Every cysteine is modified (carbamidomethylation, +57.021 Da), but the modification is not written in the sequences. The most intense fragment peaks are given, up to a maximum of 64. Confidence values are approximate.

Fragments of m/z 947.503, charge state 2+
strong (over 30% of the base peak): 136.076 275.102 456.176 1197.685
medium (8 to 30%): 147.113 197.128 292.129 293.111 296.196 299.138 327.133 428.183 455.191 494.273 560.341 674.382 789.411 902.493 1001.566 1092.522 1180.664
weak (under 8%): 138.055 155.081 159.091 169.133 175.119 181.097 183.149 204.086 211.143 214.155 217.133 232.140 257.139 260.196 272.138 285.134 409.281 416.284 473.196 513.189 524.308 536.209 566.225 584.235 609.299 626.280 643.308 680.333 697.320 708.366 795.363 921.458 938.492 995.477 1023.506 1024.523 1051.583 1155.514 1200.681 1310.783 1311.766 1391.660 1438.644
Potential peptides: {"[+42.0106]-SYYQLPVVIDNGSGVIK": "99%"}
Formula: C87H136N20O27
Calculated mass: 1892.9884 Da
Explained intensity: 71%
Bond coverage: 12 of 16
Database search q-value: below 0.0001
Precursor neutral mass: 1892.991 Da
What each peak is: 136.08 Y immonium, 147.11 y1, 169.13 internal PV-CO, 183.15 internal LP-CO, 197.13 internal PV, 211.14 internal LP, 260.20 y2, 275.10 b2-H2O, 292.13 internal YQ, 293.11 b2, 296.20 internal PVV, 299.14 internal YY-CO, 327.13 internal YY, 409.28 internal LPVV, 416.28 y4, 428.18 a3, 455.19 internal YYQ, 456.18 b3, 524.31 internal PVVID, 560.34 y6, 566.23 b4-H2O, 584.24 b4, 674.38 y7, 697.32 b5, 789.41 y8, 902.49 y9, 938.49 prec-H2O 2+, 1001.57 y10, 1180.66 y12-NH3, 1197.69 y12

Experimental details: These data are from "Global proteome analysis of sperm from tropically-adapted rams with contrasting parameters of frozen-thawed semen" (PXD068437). Organism of origin: Ovis aries. Recorded for this sample: strain: hair sheep. Digestion: trypsin. For these measurements the instrument was Q Exactive Plus.